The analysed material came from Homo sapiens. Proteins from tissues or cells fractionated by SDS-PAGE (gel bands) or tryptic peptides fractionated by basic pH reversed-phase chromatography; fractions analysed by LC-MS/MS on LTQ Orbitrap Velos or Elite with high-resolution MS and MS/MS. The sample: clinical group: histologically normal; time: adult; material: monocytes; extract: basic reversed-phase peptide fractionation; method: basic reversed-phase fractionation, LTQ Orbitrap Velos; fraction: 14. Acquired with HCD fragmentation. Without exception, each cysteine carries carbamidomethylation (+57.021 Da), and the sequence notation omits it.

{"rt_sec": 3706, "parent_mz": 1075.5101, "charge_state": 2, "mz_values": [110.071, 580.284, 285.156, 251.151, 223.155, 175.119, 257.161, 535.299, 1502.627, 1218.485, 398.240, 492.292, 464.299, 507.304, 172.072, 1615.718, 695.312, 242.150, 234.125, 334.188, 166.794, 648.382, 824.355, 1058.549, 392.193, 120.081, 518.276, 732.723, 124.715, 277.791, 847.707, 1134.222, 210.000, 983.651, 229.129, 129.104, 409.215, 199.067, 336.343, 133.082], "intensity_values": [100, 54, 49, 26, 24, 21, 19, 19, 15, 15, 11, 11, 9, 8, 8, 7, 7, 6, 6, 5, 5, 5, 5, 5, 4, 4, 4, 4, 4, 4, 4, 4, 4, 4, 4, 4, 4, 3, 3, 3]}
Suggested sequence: (+43.01)-AGILHLGNISFCEDGNYAR
Confidence: 99%
Alternatives: none
Modified residues: carbamylation on the N-terminus; Molecular formula: C92H140N28O30S; Calculated mass: 2149.0011 Da; Precursor mass error: +2.1 ppm; Bond coverage: 11 of 18; From protein: Unconventional myosin-If (MYO1F, O00160); Residues: 278-296; Organism: Homo sapiens; Residues the ladder does not order: A1-G2, G7-I9, S10-C12, G15-N16, Y17-A18
Peaks accounted for:
- Imm-H, 110.071
- y5, 580.284
- b3, 285.156
- internal LH, 251.151
- internal LH-CO, 223.155
- y1, 175.119
- a3, 257.161
- b5, 535.299
- y13, 1502.627
- y10, 1218.485
- b4, 398.240
- a5, 507.304
- b2, 172.072
- y14, 1615.718
- y6, 695.312
- b6, 648.382
- y7, 824.355
- y3-NH3, 392.193
- Imm-F, 120.081
- y2-NH3, 229.129
- y3, 409.215